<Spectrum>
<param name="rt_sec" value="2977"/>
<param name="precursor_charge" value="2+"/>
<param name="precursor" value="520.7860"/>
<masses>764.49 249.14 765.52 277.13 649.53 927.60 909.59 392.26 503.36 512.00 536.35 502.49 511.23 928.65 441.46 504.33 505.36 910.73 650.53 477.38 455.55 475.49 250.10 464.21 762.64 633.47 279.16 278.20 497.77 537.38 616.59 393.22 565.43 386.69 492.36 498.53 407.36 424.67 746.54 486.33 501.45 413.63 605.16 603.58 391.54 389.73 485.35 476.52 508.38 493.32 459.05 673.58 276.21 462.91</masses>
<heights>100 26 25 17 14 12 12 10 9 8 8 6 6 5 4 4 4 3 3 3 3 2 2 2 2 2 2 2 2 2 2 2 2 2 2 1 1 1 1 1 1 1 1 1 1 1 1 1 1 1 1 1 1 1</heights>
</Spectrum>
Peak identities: 249.14 a2, 277.13 b2, 392.26 b3, 393.22 b3 isotope, 477.38 a4, 505.36 b4, 512.00 precursor-H2O²⁺, 536.35 y4, 537.38 y4 isotope, 649.53 y5, 650.53 y5 isotope, 762.64 b6, 764.49 y6, 765.52 y6 isotope, 909.59 b7, 910.73 b7 isotope, 927.60 y7, 928.65 y7 isotope
Leading candidate: IYDIKEFL
Confidence: very high, 99%
Mods: none; Intensity explained: 77%; Cleavages seen: 6 of 7; Source protein: Benzil reductase ((S)-benzoin forming) (yueD, O32099); Position in protein: 236-243; Protein's organism: Bacillus subtilis; Residues whose order the peaks leave open: K5-E6

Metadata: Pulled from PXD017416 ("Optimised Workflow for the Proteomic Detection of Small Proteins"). The sample material stems from Bacillus subtilis subsp. subtilis str. 168. Proteolytic enzyme: trypsin. The experiment used CID for fragmentation. MS2 resolution: low (0.5 m/z tolerance).